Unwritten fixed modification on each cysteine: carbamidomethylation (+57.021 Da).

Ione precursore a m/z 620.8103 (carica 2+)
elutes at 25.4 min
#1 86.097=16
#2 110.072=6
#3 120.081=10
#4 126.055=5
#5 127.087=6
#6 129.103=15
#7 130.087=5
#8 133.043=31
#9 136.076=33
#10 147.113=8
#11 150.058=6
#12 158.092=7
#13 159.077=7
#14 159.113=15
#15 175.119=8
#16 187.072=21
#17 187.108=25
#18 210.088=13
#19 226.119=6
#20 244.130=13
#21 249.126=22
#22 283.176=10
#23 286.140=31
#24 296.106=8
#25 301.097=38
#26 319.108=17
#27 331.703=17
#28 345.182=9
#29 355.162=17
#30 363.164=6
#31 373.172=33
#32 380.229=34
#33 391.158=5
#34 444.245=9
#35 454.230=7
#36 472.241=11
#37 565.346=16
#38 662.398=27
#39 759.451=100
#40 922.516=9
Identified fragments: 133.043 is imm(C(cam)) | 136.076 is imm(Y) | 158.092 is y1-NH3 | 159.077 is b2 | 175.119 is y1 | 283.176 is y5^2 | 301.097 is b3-H2O | 319.108 is b3 | 331.703 is y6^2 | 380.229 is y7^2 | 565.346 is y5 | 662.398 is y6 | 759.451 is y7 | 922.516 is y8
Peptide matches:
- GTCYPPPPVPR	high
Modifications: only the fixed ones; Formula: C56H85N15O15S; Theoretical neutral mass: 1239.6070 Da; Error: -0.8 ppm; From protein: Multifunctional protein CAD (CAD, P27708); Position in protein: 1887-1897; Protein's organism: Homo sapiens; Cleavage: one end was not made by the enzyme; Residues whose order the peaks leave open: G1-T2, P7-P10

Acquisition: Species of origin: Homo sapiens. For digestion, trypsin was used. Instrument: Q Exactive (fragmentation by HCD).